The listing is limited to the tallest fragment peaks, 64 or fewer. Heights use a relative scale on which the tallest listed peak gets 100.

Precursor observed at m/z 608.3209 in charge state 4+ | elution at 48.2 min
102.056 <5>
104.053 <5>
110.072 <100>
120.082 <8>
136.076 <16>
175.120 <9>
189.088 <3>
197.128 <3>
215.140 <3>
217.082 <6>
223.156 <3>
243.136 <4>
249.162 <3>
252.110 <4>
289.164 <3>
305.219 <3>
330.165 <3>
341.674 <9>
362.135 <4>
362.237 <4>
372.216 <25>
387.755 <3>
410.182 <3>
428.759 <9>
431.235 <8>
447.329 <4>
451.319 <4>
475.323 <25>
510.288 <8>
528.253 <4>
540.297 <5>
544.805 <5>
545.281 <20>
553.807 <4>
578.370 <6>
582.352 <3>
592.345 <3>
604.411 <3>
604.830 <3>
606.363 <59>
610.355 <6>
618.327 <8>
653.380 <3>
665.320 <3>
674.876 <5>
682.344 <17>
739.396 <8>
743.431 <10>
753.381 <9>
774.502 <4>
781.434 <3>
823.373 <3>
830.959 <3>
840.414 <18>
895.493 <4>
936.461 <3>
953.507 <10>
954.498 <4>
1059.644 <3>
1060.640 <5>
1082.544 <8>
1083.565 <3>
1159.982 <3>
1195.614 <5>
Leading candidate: (+304.21)-GLMHLYSELELSAHNAANR - very high, 99%
Monoisotopic mass: 2429.2446 Da
Error: +4.1 ppm
Backbone bonds with an ion: 17 of 18
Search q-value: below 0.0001
Source protein: Amyloid beta precursor protein binding family B member 1 (Apbb1, Q9QXJ1)
Location: 112-130
Protein's organism: Mus musculus
Precursor neutral mass: 2429.254 Da
Residues whose order the peaks leave open: none
Fragment matches: y1 175.120, y2 289.164, y4 431.235, y5 545.281, y6 682.344, y6^2+ 341.674, y7 753.381, y8 840.414, y9 953.507, y10 1082.544, y11 1195.614, b1 362.237, b2 475.323, b3 606.363, b4 743.431, b4^2+ 372.216, b5^2+ 428.759, b6^2+ 510.288, b7^2+ 553.807, b8^2+ 618.327, b9^2+ 674.876, b10^2+ 739.396, y5-NH3 528.253, y6-NH3 665.320, y8-NH3 823.373, y9-NH3 936.461, b7-H2O^2+ 544.805, a2 447.329, a3 578.370, int SE-CO 189.088, int EL-CO 215.140, int SE 217.082, int EL 243.136, int HN 252.110, int SAHN 410.182, imm E 102.056, imm M 104.053, imm H 110.072, imm Y 136.076, tag ion 305.219

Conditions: Taxon: Mus musculus. Sample conditions: material: medial prefrontal cortex. The sample was digested using trypsin. Source instrument: Orbitrap Fusion Lumos.